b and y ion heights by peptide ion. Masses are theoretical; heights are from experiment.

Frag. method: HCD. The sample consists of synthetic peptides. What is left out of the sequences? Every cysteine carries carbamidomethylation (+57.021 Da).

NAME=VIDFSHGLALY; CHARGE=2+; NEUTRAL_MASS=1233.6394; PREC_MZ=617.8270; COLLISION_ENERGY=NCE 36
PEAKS
* 1135.578	3 "y10"
* 1053.573	5 "b10"
* 1022.494	13 "y9"
* 940.489	70 "b9"
* 907.467	4 "y8"
* 869.452	69 "b8"
* 760.399	4 "y7"
* 756.367	76 "b7"
* 699.346	14 "b6"
* 673.367	14 "y6"
* 562.287	3 "b5"
* 536.308	2 "y5"
* 475.255	3 "b4"
* 378.687	4 "b7^2"
* 328.187	18 "b3"
* 295.165	23 "y2"
* 213.160	29 "b2"
* 182.081	100 "y1"

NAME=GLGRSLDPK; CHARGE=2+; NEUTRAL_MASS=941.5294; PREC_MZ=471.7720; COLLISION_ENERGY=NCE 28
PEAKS
* 699.378	100 "b7"
* 472.277	9 "y4"
* 244.166	92 "y2"
* 147.113	6 "y1"

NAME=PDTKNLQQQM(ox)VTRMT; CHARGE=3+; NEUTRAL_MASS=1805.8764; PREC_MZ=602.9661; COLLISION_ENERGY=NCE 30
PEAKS
* 1138.534	5 "y9"
* 1053.532	3 "b9"
* 1010.476	27 "y8"
* 882.417	51 "y7"
* 855.419	52 "y14^2"
* 797.906	47 "y13^2"
* 797.415	38 "b7"
* 778.896	12 "b13^2"
* 754.359	85 "y6"
* 747.382	16 "y12^2"
* 683.334	4 "y11^2"
* 669.357	28 "b6"
* 650.322	8 "b11^2"
* 607.323	97 "y5"
* 600.788	18 "b10^2"
* 569.771	7 "y9^2"
* 556.273	18 "b5"
* 527.270	28 "b9^2"
* 508.255	100 "y4"
* 505.742	12 "y8^2"
* 442.230	21 "b4"
* 441.712	12 "y7^2"
* 407.207	33 "y3"
* 399.211	17 "b7^2"
* 377.683	5 "y6^2"
* 335.182	7 "b6^2"
* 314.135	21 "b3"
* 251.106	7 "y2"
* 213.087	57 "b2"
* 120.066	21 "y1"

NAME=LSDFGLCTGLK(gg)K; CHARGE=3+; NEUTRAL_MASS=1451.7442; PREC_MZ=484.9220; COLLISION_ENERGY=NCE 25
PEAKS
* 990.540	25 "y8"
* 820.435	62 "y6"
* 670.337	81 "y11^2"
* 660.404	100 "y5"
* 633.324	33 "b6"
* 626.821	40 "y10^2"
* 569.308	35 "y9^2"
* 559.356	73 "y4"
* 520.240	47 "b5"
* 502.335	19 "y3"
* 495.774	20 "y8^2"
* 467.263	13 "y7^2"
* 410.721	30 "y6^2"
* 389.251	23 "y2"
* 330.706	9 "y5^2"
* 316.150	14 "b3"
* 201.123	45 "b2"
* 147.113	26 "y1"

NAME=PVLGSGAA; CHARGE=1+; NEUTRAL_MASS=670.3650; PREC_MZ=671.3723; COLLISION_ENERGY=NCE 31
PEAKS
* 582.325	21 "b7"
* 511.287	11 "b6"
* 475.251	40 "y6"
* 454.266	17 "b5"
* 367.234	17 "b4"
* 362.167	12 "y5"
* 310.213	43 "b3"
* 305.146	7 "y4"
* 218.114	5 "y3"
* 197.128	100 "b2"

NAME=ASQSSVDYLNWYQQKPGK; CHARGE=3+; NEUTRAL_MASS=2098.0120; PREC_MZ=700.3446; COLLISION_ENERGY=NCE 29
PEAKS
* 1539.759	5 "y12"
* 1424.732	7 "y11"
* 1261.669	11 "y10"
* 1148.585	40 "y9"
* 1034.542	22 "y8"
* 1014.495	8 "y17^2"
* 970.979	15 "y16^2"
* 906.949	80 "y15^2"
* 863.433	44 "y14^2"
* 848.462	54 "y7"
* 819.917	24 "y13^2"
* 770.383	47 "y12^2"
* 712.870	29 "y11^2"
* 685.399	27 "y6"
* 631.338	15 "y10^2"
* 574.796	14 "y9^2"
* 560.267	5 "b6"
* 557.341	15 "y5"
* 517.775	8 "y8^2"
* 429.282	26 "y4"
* 374.167	7 "b4"
* 301.187	100 "y3"
* 287.135	7 "b3"
* 204.134	10 "y2"
* 159.076	25 "b2"
* 147.113	20 "y1"

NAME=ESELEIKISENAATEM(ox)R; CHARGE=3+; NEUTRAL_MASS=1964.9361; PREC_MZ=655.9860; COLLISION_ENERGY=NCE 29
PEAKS
* 1265.615	2 "y11"
* 1158.589	3 "b10"
* 1137.521	14 "y10"
* 1029.546	2 "b9"
* 1024.436	23 "y9"
* 942.514	4 "b8"
* 937.404	8 "y8"
* 918.954	6 "y16^2"
* 875.438	17 "y15^2"
* 810.917	29 "y14^2"
* 808.362	23 "y7"
* 754.375	42 "y13^2"
* 701.335	6 "b6"
* 694.319	29 "y6"
* 689.853	41 "y12^2"
* 672.338	7 "b12^2"
* 633.311	43 "y11^2"
* 623.282	94 "y5"
* 588.251	12 "b5"
* 552.245	100 "y4"
* 512.722	2 "y9^2"
* 471.761	3 "b8^2"
* 459.209	7 "b4"
* 451.197	29 "y3"
* 404.685	3 "y7^2"
* 347.663	2 "y6^2"
* 346.124	50 "b3"
* 322.154	21 "y2"
* 312.145	9 "y5^2"
* 276.626	9 "y4^2"
* 217.082	43 "b2"
* 175.119	14 "y1"

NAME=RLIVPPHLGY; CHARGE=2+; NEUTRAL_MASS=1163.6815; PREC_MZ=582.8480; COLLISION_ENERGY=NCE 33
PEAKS
* 813.509	29 "b7"
* 782.420	3 "y7"
* 683.351	29 "y6"
* 676.450	5 "b6"
* 586.298	4 "y5"
* 579.398	10 "b5"
* 492.311	22 "b9^2"
* 489.246	7 "y4"
* 482.345	97 "b4"
* 463.800	20 "b8^2"
* 407.258	100 "b7^2"
* 383.277	5 "b3"
* 352.187	5 "y3"
* 338.729	12 "b6^2"
* 290.202	76 "b5^2"
* 239.103	6 "y2"
* 182.081	48 "y1"